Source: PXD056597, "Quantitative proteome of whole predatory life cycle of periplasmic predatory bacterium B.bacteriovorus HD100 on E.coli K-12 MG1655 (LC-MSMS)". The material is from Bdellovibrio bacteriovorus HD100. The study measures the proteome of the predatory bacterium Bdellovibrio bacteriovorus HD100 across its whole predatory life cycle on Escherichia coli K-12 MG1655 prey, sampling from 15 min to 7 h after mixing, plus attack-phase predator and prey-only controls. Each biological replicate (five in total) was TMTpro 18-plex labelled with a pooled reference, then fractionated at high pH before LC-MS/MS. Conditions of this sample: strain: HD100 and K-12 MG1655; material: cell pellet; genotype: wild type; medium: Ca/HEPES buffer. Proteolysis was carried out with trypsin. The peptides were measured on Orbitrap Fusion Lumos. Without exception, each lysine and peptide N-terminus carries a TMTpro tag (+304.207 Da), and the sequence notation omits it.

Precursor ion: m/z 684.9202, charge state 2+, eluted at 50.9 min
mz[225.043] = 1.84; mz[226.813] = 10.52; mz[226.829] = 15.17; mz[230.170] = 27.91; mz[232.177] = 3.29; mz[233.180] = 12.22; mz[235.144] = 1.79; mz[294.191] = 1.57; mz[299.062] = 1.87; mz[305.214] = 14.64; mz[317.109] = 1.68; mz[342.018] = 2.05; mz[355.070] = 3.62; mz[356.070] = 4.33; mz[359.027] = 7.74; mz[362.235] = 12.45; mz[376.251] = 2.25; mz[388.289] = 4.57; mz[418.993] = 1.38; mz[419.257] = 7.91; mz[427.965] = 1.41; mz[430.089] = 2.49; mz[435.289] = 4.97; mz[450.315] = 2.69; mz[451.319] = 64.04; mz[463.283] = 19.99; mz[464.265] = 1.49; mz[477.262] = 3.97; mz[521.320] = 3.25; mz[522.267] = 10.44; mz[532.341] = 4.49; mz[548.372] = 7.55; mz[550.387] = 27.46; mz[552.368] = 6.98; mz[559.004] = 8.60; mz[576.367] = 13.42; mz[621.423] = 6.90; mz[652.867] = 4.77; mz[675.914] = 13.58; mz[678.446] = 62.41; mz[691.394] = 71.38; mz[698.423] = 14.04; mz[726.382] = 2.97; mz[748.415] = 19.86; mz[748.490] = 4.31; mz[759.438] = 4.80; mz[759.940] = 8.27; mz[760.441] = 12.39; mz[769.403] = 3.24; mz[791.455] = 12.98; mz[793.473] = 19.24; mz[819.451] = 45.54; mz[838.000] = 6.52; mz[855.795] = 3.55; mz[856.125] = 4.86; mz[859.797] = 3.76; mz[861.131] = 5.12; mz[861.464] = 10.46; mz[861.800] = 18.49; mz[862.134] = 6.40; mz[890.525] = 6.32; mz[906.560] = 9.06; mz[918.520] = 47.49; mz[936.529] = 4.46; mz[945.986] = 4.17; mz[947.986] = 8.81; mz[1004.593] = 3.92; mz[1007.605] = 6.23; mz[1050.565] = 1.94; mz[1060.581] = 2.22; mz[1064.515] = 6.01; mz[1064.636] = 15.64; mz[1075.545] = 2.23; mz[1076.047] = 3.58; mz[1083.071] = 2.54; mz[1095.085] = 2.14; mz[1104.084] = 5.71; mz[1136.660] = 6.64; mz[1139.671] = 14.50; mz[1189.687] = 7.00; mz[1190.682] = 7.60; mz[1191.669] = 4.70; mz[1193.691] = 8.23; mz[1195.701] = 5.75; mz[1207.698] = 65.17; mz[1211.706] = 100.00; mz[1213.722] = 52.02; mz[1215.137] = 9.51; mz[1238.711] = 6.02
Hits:
#1 GTLDGAVK (99%)
Modifications: only the fixed ones; Explained intensity: 44%; Backbone bonds with an ion: 7 of 7
Fragment ions: 305.214 -> intact tag; 362.235 -> b1; 435.289 -> a2; 451.319 -> y1; 463.283 -> b2; 548.372 -> a3; 550.387 -> y2; 576.367 -> b3; 621.423 -> y3; 675.914 -> p-H2O++; 678.446 -> y4; 691.394 -> b4; 748.415 -> b5; 791.455 -> a6; 793.473 -> y5; 819.451 -> b6; 890.525 -> a7; 906.560 -> y6; 918.520 -> b7; 1007.605 -> y7